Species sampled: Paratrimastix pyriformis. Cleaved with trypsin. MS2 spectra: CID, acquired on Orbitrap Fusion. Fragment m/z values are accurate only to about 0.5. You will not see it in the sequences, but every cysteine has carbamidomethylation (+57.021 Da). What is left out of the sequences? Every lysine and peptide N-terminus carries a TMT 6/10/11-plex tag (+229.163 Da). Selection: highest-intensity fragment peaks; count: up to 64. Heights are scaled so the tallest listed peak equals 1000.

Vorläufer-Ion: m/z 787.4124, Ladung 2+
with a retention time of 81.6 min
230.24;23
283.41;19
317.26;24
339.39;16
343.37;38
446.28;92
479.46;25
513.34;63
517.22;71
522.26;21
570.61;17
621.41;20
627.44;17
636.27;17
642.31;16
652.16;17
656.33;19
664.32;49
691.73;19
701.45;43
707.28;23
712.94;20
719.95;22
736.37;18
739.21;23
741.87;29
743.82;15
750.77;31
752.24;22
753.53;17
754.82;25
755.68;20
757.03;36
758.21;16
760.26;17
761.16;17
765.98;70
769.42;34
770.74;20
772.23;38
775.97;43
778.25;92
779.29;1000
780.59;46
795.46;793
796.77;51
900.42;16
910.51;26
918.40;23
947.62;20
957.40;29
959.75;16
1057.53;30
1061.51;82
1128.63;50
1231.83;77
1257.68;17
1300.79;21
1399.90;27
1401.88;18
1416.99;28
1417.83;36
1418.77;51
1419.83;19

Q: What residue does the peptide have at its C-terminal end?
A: R = arginine.

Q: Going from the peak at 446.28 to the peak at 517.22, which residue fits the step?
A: The interval measures 70.94 and matches alanine (A), residue mass 71.04.

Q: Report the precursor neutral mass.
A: 1572.810 Da = 2 × (m/z − 1.00728).

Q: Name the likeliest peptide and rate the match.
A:
1) SEAFDPANPAAVR: near certain, 99%

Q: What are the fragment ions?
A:
779.29: b5
795.46: y8
778.25: precursor-H2O++
446.28: b2
1061.51: b8
517.22: b3
513.34: y5
1128.63: y11
664.32: b4
1057.53: y10
910.51: y9
317.26: b1
1300.79: b11

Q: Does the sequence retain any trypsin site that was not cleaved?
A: The peptide contains none.

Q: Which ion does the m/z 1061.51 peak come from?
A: The ion b8 accounts for m/z 1061.51: the first 8 residues (SEAFDPAN), charge 1+.

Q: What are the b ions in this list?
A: b1, b2, b3, b4, b5, b8 and b11.

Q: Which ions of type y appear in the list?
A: y5, y8, y9, y10 and y11.